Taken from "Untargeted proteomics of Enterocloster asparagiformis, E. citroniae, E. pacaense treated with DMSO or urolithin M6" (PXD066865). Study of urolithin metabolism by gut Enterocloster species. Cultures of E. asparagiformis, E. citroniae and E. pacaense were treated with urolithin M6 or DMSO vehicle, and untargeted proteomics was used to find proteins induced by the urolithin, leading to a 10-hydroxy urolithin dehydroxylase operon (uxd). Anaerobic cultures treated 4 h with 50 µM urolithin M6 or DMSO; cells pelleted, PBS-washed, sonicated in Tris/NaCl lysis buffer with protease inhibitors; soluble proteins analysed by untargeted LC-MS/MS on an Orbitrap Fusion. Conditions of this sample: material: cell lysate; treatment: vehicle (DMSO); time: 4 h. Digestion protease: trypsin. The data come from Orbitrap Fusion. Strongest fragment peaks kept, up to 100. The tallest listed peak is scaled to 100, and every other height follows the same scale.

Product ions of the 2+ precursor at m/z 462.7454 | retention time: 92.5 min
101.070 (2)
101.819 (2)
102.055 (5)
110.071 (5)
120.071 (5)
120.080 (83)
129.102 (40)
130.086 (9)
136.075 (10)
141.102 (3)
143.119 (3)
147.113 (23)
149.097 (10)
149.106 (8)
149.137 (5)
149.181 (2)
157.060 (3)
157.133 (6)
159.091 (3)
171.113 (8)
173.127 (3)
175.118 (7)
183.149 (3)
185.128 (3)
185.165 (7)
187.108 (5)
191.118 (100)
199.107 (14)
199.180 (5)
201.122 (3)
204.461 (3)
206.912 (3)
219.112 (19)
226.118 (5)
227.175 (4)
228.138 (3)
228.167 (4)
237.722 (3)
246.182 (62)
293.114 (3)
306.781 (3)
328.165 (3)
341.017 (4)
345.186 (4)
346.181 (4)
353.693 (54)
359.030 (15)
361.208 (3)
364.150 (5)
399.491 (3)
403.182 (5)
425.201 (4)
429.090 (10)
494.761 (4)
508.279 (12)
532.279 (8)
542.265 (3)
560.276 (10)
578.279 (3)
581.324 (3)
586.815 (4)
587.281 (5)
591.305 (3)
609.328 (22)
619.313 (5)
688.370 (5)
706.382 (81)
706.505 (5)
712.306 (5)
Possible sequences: {"AFPTFDVK": 0.99}
Modifications: none | Taxon: [Clostridium] asparagiforme
Assigned peaks: 120.080 = Imm-F; 129.102 = y1-H2O; 130.086 = y1-NH3; 147.113 = y1; 171.113 = int. PT-CO; 191.118 = a2; 199.107 = int. PT; 219.112 = b2; 246.182 = y2; 353.693 = y6++; 361.208 = y3; 364.150 = int. TFD; 508.279 = y4; 560.276 = int. PTFDV; 591.305 = y5-H2O; 609.328 = y5; 688.370 = y6-H2O; 706.382 = y6